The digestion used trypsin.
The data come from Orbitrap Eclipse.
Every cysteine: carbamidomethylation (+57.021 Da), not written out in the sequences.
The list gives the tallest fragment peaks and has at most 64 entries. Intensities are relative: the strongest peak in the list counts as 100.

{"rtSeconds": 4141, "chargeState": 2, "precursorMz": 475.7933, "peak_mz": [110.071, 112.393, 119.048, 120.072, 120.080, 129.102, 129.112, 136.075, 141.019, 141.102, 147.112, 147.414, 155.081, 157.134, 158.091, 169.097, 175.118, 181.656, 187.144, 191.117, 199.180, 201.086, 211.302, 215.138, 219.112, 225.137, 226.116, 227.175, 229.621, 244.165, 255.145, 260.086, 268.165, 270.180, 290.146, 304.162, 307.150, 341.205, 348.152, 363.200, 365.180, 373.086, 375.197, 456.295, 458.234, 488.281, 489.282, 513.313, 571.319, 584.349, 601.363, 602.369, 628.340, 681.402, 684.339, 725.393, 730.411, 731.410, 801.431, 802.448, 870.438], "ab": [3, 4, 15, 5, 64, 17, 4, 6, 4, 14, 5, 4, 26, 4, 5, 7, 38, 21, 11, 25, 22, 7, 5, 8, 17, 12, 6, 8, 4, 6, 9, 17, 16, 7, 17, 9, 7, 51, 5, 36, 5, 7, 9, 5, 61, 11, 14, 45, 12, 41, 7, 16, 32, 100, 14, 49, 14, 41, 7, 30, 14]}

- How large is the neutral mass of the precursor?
  949.572 Da, obtained as 2 × (m/z − 1.00728).

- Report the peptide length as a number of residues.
  Its length is 10 residues.

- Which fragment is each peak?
  y1 at 175.118; y4 at 456.295; y5 at 513.313; y6 at 584.349; y7 at 681.402; y7²⁺ at 341.205; b3 at 270.180; y1-NH3 at 158.091; y2-NH3 at 255.145; a2 at 129.102; internal PAG at 226.116; R immonium at 129.112

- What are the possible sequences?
  GVIPAGALPR - 99%
Apparently also in the isolation window: FAELLAER, 2+, precursor 474.76. Ions: b2 at 219.112; y2 at 304.162; b3 at 348.152; y3 at 375.197; y4 at 488.281; y5 at 601.363; y6 at 730.411